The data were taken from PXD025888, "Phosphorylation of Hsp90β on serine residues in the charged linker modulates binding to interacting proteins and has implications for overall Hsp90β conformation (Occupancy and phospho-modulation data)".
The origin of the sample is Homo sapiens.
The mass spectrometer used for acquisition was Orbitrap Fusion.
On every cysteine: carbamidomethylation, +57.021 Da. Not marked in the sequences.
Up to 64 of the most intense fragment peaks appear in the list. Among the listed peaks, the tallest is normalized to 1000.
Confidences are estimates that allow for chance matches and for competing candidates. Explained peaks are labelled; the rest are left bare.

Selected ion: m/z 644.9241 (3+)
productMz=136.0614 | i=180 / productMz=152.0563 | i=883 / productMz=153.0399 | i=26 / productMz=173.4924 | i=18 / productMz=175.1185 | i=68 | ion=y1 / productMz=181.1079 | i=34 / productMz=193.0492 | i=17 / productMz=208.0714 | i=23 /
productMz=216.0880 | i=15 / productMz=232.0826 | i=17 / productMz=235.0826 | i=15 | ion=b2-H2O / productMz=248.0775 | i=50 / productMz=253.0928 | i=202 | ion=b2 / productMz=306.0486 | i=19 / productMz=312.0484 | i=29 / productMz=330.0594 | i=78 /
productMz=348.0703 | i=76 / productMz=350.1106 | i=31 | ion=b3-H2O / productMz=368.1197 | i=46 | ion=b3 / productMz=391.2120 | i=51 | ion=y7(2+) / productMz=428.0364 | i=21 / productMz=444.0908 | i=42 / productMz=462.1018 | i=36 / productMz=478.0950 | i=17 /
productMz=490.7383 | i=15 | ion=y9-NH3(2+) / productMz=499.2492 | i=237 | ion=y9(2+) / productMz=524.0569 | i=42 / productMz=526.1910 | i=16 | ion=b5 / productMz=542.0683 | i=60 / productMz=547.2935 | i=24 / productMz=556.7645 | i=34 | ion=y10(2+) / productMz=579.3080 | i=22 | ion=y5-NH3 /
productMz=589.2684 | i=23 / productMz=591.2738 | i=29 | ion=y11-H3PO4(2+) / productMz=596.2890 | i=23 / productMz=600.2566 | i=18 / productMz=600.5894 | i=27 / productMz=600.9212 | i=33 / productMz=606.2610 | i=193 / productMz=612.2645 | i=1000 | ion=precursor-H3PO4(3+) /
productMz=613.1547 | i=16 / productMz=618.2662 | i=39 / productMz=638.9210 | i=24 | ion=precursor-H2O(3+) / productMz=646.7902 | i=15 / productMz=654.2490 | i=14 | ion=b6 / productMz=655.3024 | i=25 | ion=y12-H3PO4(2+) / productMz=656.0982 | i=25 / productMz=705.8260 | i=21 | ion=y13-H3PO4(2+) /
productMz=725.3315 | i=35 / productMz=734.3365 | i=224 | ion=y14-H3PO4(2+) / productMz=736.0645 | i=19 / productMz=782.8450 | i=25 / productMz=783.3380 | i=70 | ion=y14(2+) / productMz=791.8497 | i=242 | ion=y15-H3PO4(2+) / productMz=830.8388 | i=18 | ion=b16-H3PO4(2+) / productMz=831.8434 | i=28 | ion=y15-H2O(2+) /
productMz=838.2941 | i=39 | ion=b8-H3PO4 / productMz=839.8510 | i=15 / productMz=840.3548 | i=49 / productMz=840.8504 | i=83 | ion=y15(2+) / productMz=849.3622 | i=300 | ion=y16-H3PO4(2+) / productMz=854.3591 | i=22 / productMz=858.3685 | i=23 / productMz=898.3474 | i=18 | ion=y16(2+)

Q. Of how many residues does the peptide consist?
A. 17 residues.

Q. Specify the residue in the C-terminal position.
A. Arginine, R.

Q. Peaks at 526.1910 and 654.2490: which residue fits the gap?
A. Gap 128.0580: glutamine (Q), residue mass 128.0586.

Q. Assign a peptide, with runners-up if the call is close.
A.
1) HDDGTQS[+79.9663]DSENAGAHRR, very high